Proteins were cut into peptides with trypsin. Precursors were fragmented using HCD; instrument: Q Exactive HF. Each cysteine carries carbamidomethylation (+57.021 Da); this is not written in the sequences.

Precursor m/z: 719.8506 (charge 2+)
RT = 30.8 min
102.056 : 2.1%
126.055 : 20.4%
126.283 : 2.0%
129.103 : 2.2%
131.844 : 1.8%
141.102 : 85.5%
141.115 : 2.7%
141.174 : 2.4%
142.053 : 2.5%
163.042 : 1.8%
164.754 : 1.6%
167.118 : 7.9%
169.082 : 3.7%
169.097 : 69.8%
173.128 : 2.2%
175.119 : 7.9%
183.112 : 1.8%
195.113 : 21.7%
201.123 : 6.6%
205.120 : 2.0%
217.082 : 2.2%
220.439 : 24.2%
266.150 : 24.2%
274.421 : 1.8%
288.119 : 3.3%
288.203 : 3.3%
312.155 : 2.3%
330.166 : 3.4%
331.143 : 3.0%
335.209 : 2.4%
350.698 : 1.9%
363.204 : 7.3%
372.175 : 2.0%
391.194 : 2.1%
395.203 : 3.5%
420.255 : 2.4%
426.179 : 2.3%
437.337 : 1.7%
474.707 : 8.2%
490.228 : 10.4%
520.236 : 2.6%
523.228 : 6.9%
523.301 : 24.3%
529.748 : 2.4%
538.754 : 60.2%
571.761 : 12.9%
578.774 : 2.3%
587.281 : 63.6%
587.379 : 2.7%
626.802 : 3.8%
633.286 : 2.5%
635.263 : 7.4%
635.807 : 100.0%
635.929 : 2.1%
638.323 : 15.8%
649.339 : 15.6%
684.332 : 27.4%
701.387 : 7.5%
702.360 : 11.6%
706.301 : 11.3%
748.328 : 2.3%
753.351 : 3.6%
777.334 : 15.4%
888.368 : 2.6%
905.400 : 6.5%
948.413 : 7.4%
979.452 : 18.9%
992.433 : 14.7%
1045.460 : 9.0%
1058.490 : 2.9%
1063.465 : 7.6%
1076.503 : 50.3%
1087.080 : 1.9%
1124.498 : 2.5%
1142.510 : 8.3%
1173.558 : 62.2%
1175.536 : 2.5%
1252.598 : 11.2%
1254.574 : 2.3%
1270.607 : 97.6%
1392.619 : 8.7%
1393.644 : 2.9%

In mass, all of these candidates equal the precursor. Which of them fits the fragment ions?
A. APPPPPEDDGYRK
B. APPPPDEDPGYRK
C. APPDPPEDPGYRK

The answer is A.

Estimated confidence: confident
Ions assigned: imm. E = 102.056 | y1-H2O = 129.103 | a2 = 141.102 | PP-CO internal = 167.118 | b2 = 169.097 | PP internal = 195.113 | b3 = 266.150 | a4 = 335.209 | b4 = 363.204 | y8^2 = 490.228 | y4 = 523.301 | y9-H2O^2 = 529.748 | y9^2 = 538.754 | y10-NH3^2 = 578.774 | y10^2 = 587.281 | y11-H2O^2 = 626.802 | PPPPED internal = 633.286 | y11^2 = 635.807 | y5 = 638.323 | y12^2 = 684.332 | y6 = 753.351 | y8 = 979.452 | y9-H2O = 1058.490 | y9 = 1076.503 | y10 = 1173.558 | y11-H2O = 1252.598 | y11 = 1270.607